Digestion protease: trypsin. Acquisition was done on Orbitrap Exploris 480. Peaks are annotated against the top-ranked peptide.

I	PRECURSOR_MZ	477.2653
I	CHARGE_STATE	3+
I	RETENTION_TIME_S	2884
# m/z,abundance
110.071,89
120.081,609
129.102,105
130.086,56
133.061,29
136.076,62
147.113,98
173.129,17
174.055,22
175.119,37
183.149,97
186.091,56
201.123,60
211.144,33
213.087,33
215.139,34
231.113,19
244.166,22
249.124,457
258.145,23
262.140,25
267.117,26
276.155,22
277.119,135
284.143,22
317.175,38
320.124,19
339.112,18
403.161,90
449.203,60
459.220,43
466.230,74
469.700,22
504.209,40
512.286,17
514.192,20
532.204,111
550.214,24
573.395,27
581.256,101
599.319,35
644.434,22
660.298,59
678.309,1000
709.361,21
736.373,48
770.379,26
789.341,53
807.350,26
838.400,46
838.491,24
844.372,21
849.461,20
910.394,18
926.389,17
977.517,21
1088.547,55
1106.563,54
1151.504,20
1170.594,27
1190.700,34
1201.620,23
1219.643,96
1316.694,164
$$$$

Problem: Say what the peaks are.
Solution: 147.113 y1 +K, 262.140 y2 +D, 512.286 y4 +HL, 599.319 y5 +S, 736.373 y6 +H, 849.461 y7 +I, 977.517 y8 +Q, 1106.563 y9 +E, 1219.643 y10 +L, 1316.694 y11 +P, 211.144 b2 +IP, 129.102 y1-H2O, 130.086 y1-NH3, 1088.547 y9-H2O, 183.149 a2, 110.071 Imm-H

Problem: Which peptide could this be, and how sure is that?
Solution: IPLEQIHSHLDK (prob. 0.99)

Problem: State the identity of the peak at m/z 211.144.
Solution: Peak at m/z 211.144, assigned b2: the first 2 residues (IP), charge 1+.

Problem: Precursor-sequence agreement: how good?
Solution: The mass error is +1.1 ppm, as the calculated m/z is 477.2648.

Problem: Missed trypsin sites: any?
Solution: There are none.